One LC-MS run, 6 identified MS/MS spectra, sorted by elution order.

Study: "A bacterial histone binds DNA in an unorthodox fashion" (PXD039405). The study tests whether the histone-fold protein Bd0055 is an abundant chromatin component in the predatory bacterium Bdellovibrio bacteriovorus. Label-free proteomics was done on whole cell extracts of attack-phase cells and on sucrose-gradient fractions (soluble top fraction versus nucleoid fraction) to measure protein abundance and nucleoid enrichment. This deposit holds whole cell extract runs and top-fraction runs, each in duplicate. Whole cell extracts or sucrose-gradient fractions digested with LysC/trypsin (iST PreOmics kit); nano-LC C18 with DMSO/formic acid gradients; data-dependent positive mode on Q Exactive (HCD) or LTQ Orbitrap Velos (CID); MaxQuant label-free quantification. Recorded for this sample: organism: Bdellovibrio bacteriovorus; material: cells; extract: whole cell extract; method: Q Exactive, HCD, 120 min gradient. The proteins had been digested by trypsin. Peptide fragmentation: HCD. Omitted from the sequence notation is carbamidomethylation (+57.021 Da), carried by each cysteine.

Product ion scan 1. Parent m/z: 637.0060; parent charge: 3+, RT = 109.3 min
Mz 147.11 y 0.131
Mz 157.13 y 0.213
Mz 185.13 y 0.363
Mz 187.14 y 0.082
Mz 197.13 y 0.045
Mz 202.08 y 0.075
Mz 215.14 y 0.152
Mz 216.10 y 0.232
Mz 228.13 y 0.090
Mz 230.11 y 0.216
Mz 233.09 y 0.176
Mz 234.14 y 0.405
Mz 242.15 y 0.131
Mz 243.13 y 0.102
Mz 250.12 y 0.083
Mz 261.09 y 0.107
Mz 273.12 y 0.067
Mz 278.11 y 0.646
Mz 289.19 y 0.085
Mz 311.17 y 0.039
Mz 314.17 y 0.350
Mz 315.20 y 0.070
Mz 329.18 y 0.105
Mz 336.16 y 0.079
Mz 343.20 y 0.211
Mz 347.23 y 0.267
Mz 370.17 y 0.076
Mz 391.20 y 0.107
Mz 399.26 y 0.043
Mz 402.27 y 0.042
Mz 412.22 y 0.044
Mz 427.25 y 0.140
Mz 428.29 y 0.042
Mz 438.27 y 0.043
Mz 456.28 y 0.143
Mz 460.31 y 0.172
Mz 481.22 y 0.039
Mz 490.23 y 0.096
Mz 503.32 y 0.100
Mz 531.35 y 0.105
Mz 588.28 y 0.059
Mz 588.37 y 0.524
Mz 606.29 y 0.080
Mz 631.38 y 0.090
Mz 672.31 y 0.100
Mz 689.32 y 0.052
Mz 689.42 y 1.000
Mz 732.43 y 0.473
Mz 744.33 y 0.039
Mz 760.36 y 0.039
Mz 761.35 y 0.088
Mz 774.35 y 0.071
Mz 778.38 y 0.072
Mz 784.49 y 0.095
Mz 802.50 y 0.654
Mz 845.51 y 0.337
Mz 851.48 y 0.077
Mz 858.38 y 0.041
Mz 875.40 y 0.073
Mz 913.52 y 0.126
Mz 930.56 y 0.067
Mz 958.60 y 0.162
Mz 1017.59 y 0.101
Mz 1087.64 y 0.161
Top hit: YNLNTTANSQLTGALLSK
Reliability: very high, 99%
Peak identities: [(147.11, "y1"), (234.14, "y2"), (347.23, "y3"), (460.31, "y4"), (531.35, "y5"), (588.37, "y6"), (689.42, "y7"), (802.50, "y8"), (930.56, "y9"), (1017.59, "y10"), (278.11, "b2"), (391.20, "b3"), (606.29, "b5"), (778.38, "b7"), (784.49, "y8-18"), (261.09, "b2-17"), (588.28, "b5-18"), (689.32, "b6-18"), (760.36, "b7-18"), (761.35, "b7-17"), (875.40, "b8-17"), (250.12, "a2"), (157.13, "int AL-28"), (185.13, "int AL"), (187.14, "int LT-28"), (197.13, "int LT-18"), (202.08, "int NS"), (215.14, "int LT"), (216.10, "int NT"), (228.13, "int NL"), (230.11, "int TGA"), (242.15, "int QL"), (273.12, "int ANS"), (311.17, "int LNT-18"), (329.18, "int LNT"), (343.20, "int QLT")]

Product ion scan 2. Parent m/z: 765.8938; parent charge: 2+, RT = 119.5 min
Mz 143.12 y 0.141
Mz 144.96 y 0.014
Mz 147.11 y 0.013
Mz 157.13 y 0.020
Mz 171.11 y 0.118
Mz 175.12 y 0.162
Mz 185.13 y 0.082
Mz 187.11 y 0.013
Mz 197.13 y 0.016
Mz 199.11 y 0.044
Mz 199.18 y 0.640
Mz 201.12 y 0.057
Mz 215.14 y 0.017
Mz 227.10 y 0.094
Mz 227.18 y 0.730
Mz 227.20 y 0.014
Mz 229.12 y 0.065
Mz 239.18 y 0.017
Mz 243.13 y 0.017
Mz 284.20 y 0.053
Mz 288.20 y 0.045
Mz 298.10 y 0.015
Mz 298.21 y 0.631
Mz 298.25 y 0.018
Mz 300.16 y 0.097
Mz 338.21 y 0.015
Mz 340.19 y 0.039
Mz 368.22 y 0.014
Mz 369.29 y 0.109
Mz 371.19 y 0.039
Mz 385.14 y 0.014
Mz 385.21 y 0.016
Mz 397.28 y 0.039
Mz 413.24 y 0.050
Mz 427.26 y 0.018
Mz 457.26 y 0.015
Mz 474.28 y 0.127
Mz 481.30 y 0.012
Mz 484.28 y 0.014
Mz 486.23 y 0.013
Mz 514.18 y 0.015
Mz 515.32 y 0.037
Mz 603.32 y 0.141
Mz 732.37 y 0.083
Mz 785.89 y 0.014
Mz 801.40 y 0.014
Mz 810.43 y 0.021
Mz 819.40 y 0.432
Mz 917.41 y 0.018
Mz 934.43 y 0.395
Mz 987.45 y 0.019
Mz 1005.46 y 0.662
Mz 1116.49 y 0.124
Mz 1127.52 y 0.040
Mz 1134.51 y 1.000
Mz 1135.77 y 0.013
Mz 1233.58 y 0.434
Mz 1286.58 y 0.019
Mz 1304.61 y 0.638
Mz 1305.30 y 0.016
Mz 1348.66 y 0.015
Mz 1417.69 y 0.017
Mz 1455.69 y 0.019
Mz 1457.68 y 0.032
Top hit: LLAVEADSEEWIR
Reliability: very high, 99%
Peak identities: [(175.12, "y1"), (288.20, "y2"), (474.28, "y3"), (603.32, "y4"), (732.37, "y5"), (819.40, "y6"), (934.43, "y7"), (1005.46, "y8"), (1134.51, "y9"), (1233.58, "y10"), (1304.61, "y11"), (1417.69, "y12"), (227.18, "b2"), (298.21, "b3"), (397.28, "b4"), (457.26, "y3-17"), (987.45, "y8-18"), (1116.49, "y9-18"), (199.18, "a2"), (369.29, "a4"), (143.12, "int AV-28"), (157.13, "int LA-28"), (171.11, "int AV"), (185.13, "int LA"), (201.12, "int VE-28"), (229.12, "int VE"), (284.20, "int LAV"), (300.16, "int AVE"), (371.19, "int AVEA"), (413.24, "int LAVE")]

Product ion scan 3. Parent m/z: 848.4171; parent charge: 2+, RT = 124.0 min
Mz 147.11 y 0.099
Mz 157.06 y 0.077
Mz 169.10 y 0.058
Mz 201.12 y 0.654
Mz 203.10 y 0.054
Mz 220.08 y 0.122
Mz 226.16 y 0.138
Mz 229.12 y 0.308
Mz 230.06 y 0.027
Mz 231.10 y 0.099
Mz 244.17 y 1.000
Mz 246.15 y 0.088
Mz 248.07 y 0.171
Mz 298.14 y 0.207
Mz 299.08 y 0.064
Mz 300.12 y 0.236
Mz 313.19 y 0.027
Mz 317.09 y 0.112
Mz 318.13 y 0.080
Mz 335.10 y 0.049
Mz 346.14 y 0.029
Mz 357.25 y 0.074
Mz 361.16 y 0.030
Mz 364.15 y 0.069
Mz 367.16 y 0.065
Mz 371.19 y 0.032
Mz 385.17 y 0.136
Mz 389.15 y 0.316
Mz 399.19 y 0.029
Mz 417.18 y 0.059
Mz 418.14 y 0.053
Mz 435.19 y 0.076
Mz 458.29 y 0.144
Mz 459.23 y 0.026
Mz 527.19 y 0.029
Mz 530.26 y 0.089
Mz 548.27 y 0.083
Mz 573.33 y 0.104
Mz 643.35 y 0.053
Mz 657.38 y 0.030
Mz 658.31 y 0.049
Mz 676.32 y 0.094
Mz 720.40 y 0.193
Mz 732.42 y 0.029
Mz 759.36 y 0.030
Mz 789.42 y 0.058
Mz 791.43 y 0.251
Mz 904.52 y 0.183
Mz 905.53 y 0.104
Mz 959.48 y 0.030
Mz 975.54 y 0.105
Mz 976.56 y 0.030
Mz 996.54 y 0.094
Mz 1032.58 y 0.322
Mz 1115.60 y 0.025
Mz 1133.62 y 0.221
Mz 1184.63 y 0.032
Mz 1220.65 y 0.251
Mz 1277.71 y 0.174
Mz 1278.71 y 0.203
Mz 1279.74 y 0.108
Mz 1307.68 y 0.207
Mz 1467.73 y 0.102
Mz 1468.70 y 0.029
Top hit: DICSSTGALAFDTIPK
Reliability: very high, 99%
Peak identities: [(147.11, "y1"), (244.17, "y2"), (357.25, "y3"), (458.29, "y4"), (573.33, "y5"), (720.40, "y6"), (791.43, "y7"), (904.52, "y8"), (975.54, "y9"), (1032.58, "y10"), (1133.62, "y11"), (1220.65, "y12"), (1307.68, "y13"), (1467.73, "y14"), (229.12, "b2"), (389.15, "b3"), (226.16, "y2-18"), (201.12, "a2"), (361.16, "a3"), (220.08, "int CS-28"), (230.06, "int CS-18"), (248.07, "int CS"), (313.19, "int GALA"), (317.09, "int CSS-18"), (335.10, "int CSS"), (346.14, "int FDT-18"), (364.15, "int FDT"), (435.19, "int AFDT")]

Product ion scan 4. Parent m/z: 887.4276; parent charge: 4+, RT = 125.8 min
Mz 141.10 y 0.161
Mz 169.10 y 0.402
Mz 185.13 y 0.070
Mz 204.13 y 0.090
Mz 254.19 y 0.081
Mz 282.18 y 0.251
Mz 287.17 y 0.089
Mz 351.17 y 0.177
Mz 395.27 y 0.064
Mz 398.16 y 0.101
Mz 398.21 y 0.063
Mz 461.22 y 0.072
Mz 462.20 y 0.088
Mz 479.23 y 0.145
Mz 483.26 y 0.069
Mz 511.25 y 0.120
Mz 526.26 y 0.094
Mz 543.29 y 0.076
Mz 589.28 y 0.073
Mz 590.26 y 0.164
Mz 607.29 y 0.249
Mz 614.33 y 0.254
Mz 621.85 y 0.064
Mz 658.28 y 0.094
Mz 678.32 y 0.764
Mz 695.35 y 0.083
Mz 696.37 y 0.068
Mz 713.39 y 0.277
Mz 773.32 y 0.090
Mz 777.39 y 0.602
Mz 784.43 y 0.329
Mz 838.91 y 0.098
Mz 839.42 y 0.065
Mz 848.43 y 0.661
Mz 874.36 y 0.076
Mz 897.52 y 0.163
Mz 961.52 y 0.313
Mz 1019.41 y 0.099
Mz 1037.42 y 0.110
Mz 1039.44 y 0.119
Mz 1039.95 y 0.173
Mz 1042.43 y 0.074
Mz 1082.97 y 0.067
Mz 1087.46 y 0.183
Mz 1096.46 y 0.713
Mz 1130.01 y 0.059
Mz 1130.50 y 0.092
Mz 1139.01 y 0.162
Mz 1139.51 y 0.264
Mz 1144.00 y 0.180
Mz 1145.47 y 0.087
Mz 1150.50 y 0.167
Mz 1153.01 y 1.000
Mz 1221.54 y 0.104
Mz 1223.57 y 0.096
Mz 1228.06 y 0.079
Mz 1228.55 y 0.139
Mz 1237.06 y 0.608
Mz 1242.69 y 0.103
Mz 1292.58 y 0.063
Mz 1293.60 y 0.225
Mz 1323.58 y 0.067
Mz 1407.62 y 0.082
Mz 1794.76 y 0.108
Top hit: ELDYHDTYLAADYSHPADNIPAILAVAQQM[Oxidation]GK
Reliability: very high, 99%
Peak identities: [(204.13, "y2"), (351.17, "y3"), (479.23, "y4"), (607.29, "y5"), (678.32, "y6"), (777.39, "y7"), (848.43, "y8"), (961.52, "y9"), (1242.69, "y12"), (621.85, "y12^2"), (658.28, "b5"), (773.32, "b6"), (874.36, "b7"), (1037.42, "b8"), (1150.50, "b9"), (1221.54, "b10"), (1292.58, "b11"), (1794.76, "b15"), (1039.44, "b18^2"), (1096.46, "b19^2"), (1153.01, "b20^2"), (1237.06, "b22^2"), (1293.60, "b23^2"), (287.17, "y3-64"), (461.22, "y4-18"), (462.20, "y4-17"), (543.29, "y5-64"), (590.26, "y5-17"), (614.33, "y6-64"), (713.39, "y7-64"), (784.43, "y8-64"), (897.52, "y9-64"), (1019.41, "b8-18"), (1087.46, "b19-18^2"), (1144.00, "b20-18^2"), (1228.06, "b22-18^2"), (1228.55, "b22-17^2"), (141.10, "int PA-28"), (169.10, "int PA"), (185.13, "int LA"), (282.18, "int IPA"), (395.27, "int IPAI"), (511.25, "int PADNI"), (1039.95, "b18^2 iso1")]

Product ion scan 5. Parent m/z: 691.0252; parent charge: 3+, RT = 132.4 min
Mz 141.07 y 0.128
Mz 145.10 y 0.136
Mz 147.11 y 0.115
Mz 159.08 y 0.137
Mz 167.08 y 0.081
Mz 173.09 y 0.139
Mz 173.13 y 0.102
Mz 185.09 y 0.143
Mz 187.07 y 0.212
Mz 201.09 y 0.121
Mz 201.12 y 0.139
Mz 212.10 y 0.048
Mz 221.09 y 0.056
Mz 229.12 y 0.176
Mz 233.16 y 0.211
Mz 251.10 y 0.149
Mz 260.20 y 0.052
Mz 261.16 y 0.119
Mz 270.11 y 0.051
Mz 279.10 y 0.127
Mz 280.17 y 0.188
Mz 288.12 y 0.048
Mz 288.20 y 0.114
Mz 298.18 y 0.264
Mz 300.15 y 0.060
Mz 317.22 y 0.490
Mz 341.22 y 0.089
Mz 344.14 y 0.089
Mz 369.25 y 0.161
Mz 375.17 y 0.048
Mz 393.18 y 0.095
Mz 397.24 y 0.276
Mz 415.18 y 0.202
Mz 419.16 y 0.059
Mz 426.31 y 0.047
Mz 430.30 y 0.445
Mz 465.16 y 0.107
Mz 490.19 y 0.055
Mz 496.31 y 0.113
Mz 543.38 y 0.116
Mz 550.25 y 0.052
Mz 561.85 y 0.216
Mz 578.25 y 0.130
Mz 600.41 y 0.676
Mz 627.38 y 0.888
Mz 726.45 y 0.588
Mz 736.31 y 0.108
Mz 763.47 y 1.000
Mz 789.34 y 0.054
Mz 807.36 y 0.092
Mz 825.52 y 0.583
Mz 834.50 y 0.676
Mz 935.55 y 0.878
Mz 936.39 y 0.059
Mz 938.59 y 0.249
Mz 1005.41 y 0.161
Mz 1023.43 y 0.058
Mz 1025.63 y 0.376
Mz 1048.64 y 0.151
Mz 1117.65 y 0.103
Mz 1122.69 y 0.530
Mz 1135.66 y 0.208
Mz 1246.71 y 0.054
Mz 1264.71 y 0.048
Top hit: ADIDYGTAESLTAYGIIGLK
Reliability: very high, 99%
Peak identities: [(147.11, "y1"), (260.20, "y2"), (317.22, "y3"), (430.30, "y4"), (543.38, "y5"), (600.41, "y6"), (763.47, "y7"), (834.50, "y8"), (935.55, "y9"), (1048.64, "y10"), (1135.66, "y11"), (1264.71, "y12"), (187.07, "b2"), (300.15, "b3"), (415.18, "b4"), (578.25, "b5"), (736.31, "b7"), (807.36, "b8"), (936.39, "b9"), (1023.43, "b10"), (1117.65, "y11-18"), (1246.71, "y12-18"), (789.34, "b8-18"), (1005.41, "b10-18"), (159.08, "a2"), (550.25, "a5"), (145.10, "int TA-28"), (173.09, "int TA"), (173.13, "int SL-28"), (201.09, "int AE"), (201.12, "int SL"), (221.09, "int YG"), (229.12, "int DI"), (251.10, "int DY-28"), (270.11, "int AES-18"), (279.10, "int DY"), (288.12, "int AES"), (341.22, "int GIIG"), (344.14, "int DID"), (393.18, "int YGTA")]
Probably co-isolated: IFPSLVVPLEIR, 2+, precursor 691.92. Ions: b2 261.16, y2 288.20, y5 627.38, y6 726.45, y7 825.52, y9 1025.63, y10 1122.69

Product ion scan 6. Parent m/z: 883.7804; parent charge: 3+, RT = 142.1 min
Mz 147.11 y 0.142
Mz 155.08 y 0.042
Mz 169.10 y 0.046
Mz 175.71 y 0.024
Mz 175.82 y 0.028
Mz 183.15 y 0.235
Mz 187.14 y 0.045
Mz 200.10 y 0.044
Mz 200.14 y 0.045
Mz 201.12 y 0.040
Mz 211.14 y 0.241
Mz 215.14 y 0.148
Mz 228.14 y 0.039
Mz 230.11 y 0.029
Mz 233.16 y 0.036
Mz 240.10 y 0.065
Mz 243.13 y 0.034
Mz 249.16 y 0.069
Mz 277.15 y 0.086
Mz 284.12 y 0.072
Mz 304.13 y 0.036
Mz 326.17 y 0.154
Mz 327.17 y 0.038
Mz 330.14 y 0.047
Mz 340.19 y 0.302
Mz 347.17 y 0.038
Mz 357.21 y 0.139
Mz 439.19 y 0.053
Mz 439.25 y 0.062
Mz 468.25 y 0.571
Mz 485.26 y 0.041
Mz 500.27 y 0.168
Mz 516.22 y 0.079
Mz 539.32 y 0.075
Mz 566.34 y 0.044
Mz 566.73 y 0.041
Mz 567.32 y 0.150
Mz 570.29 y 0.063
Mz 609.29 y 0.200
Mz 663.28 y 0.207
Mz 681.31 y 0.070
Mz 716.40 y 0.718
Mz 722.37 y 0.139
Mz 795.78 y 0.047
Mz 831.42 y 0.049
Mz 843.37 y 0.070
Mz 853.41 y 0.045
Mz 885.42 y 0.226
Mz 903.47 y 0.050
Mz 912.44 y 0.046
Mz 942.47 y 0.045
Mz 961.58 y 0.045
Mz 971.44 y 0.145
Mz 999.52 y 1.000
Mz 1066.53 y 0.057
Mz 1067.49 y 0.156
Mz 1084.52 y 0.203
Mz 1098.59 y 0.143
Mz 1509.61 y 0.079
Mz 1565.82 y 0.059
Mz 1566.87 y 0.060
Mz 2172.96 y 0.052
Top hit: QAFADFYQIPLEQVPADPLDLMK
Reliability: high, 90%
Peak identities: [(147.11, "y1"), (716.40, "y6"), (831.42, "y7"), (999.52, "y9"), (500.27, "y9^2"), (1098.59, "y10"), (1565.82, "y14"), (200.10, "b2"), (347.17, "b3"), (843.37, "b7"), (971.44, "b8"), (1084.52, "b9"), (885.42, "y8-17"), (330.14, "b3-17"), (516.22, "b5-17"), (663.28, "b6-17"), (1067.49, "b9-17"), (169.10, "int PA"), (183.15, "int IP-28"), (200.14, "int QV-28"), (211.14, "int IP"), (215.14, "int LE-28"), (228.14, "int QV"), (243.13, "int LE"), (284.12, "int PAD"), (326.17, "int DPL"), (340.19, "int PLE"), (439.19, "int FYQ"), (439.25, "int PLDL"), (468.25, "int PLEQ"), (567.32, "int PLEQV"), (570.29, "int PLDLM"), (609.29, "int PADPLD")]